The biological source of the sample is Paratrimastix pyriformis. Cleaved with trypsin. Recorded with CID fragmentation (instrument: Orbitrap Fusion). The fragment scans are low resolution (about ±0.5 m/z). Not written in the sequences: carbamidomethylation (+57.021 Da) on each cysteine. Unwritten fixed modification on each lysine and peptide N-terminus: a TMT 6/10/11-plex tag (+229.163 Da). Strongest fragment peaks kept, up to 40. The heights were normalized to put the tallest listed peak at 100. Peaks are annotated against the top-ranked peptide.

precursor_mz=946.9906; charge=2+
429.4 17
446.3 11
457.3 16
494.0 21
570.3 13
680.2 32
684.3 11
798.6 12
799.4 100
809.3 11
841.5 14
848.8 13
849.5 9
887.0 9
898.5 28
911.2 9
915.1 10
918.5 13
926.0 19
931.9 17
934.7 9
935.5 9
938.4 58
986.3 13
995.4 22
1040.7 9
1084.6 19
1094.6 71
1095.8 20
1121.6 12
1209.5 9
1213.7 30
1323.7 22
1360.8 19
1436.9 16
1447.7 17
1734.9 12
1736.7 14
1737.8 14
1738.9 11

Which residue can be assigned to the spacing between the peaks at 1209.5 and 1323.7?
Difference 114.2, in line with asparagine (N) (residue mass 114.0).

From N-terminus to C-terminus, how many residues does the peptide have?
A total of 15 residues.

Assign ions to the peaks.
446.3 (y4), 680.2 (y6 +FS), 809.3 (y7 +E), 995.4 (y8 +W), 1094.6 (y9 +V), 1209.5 (y10 +D), 1323.7 (y11 +N), 457.3 (b3 +GGL), 570.3 (b4 +L), 684.3 (b5 +N), 799.4 (b6 +D), 898.5 (b7 +V), 1084.6 (b8 +W), 1213.7 (b9 +E), 1360.8 (b10 +F), 1447.7 (b11 +S), 429.4 (a3), 938.4 (precursor-18^2), 1095.8 (y9 M+1)

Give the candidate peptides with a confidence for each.
GGLLNDVWEFSPSSR (prob. 0.99)